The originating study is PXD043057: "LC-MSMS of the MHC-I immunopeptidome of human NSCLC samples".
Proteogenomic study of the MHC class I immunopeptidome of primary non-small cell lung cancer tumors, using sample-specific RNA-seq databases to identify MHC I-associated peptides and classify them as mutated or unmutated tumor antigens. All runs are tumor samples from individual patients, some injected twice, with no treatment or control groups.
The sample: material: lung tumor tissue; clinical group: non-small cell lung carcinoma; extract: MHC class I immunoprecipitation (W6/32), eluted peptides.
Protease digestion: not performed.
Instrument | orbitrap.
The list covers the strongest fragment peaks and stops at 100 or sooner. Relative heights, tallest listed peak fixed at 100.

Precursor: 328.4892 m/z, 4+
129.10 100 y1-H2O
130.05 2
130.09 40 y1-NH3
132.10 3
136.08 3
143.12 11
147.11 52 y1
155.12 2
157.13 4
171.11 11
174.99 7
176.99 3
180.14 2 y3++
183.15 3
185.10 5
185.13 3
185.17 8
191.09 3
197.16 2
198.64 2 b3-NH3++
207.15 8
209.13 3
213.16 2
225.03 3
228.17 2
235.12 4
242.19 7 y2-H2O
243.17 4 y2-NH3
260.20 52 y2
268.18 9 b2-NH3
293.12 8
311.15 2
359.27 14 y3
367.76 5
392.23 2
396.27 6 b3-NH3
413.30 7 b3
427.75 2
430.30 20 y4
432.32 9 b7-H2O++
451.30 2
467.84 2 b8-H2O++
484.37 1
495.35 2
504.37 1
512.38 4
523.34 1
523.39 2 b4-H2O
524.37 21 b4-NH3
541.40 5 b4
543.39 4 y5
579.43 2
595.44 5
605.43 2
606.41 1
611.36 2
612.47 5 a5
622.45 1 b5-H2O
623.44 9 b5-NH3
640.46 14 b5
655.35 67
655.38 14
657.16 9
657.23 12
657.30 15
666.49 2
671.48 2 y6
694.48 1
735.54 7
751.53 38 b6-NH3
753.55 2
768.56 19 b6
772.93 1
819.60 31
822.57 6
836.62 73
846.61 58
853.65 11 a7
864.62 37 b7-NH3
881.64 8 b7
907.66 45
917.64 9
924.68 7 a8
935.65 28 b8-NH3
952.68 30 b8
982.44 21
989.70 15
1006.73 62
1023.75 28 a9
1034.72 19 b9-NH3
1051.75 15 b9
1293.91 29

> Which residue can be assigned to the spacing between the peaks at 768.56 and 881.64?
The gap is 113.08, which matches leucine or isoleucine (L/I), residue mass 113.08.

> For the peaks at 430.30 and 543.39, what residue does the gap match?
The separation is 113.09, consistent with leucine or isoleucine (L/I) at residue mass 113.08.

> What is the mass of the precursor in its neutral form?
The value is 1309.928 Da, the product of (m/z − 1.00728) and 4.

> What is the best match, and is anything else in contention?
KRKKVKLAVLK
Confidence: confident, 99%

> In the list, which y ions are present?
y1, y2, y3, y4, y5 and y6.

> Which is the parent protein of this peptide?
Ubiquitin-ribosomal protein eS31 fusion protein (RPS27A, P62979), residues 94 to 104.

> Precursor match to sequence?
Error -0.7 ppm vs. calculated m/z 328.4894.

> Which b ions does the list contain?
b3, b4, b5, b6, b7, b8 and b9.